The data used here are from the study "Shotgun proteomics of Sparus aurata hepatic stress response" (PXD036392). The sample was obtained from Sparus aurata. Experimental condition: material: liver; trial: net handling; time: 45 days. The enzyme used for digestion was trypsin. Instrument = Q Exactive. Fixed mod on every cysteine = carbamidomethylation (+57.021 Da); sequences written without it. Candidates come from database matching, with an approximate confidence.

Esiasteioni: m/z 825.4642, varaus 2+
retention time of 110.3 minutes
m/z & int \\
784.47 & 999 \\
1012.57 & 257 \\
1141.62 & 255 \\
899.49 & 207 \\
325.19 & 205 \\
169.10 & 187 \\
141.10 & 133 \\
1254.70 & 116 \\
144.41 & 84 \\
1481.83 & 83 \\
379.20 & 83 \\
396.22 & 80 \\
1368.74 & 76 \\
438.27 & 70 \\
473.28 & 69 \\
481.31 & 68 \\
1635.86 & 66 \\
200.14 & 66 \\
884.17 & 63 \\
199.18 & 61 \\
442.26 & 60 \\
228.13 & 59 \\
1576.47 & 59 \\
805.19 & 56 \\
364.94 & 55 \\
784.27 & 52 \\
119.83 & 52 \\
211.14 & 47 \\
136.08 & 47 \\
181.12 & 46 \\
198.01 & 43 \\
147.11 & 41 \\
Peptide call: APLNLEIDPTIQAVR [confident, 99%]
Theoretical neutral mass: 1648.9148 Da
Mass error: -0.6 ppm
Explained intensity: 78%
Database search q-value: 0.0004
Cleavage: one end was not made by the enzyme
Order not shown by the fragments: A1-P2, P9-I11, Q12-R15
Fragment assignments: 141.10 -> a2, 169.10 -> b2, 200.14 -> internal LN-CO, 211.14 -> internal PL, 228.13 -> internal LN, 325.19 -> internal PLN, 379.20 -> b4-NH3, 396.22 -> b4, 438.27 -> internal PLNL, 473.28 -> y4, 784.47 -> y7, 899.49 -> y8, 1012.57 -> y9, 1141.62 -> y10, 1254.70 -> y11, 1368.74 -> y12, 1481.83 -> y13